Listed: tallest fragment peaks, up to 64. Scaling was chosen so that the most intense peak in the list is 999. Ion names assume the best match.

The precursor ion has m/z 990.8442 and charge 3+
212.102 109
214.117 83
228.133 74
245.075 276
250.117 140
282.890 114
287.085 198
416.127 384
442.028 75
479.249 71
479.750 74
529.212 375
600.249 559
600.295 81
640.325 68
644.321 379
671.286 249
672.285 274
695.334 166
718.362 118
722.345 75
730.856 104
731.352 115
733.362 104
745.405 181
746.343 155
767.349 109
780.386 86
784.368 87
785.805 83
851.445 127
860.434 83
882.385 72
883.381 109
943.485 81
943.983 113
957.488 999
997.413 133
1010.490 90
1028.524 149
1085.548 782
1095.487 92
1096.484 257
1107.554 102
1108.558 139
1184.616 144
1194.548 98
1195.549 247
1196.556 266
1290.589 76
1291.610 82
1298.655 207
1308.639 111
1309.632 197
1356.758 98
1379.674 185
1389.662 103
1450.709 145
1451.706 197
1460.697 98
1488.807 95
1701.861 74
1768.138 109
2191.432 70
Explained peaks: 718.362: y7+; 860.434: y9+ +AA; 957.488: y10+ +P; 479.249: y10++; 1028.524: y11+ +A; 1085.548: y12+ +G; 1184.616: y13+ +V; 1298.655: y14+ +N; 644.321: b6+; 1290.589: b12+; 1389.662: b13+ +V; 695.334: b13++; 1460.697: b14+ +A; 730.856: b14++; 780.386: b15++ +V; 943.485: b18++ +LNV; 722.345: b14-NH3++; 228.133: internal-VGA; 479.750: y10++ isotope; 731.352: b14++ isotope; 943.983: b18++ isotope
Plausible peptides:
#1 KADSELPNSSFNVAVLNVGAPAAGMNAAVR (fairly confident)
PTMs: none; Molecular formula: C127H208N38O42S; Calculated monoisotopic mass: 2969.5029 Da; Explained intensity: 38%; Cleavages seen: 12 of 29

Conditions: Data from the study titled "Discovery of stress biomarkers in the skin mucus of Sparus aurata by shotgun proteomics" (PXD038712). The sample is from Sparus aurata. Sample details: material: skin mucus; treatment: hypoxia. Enzyme used for proteolysis: trypsin. Measurements were performed with Q Exactive as the instrument.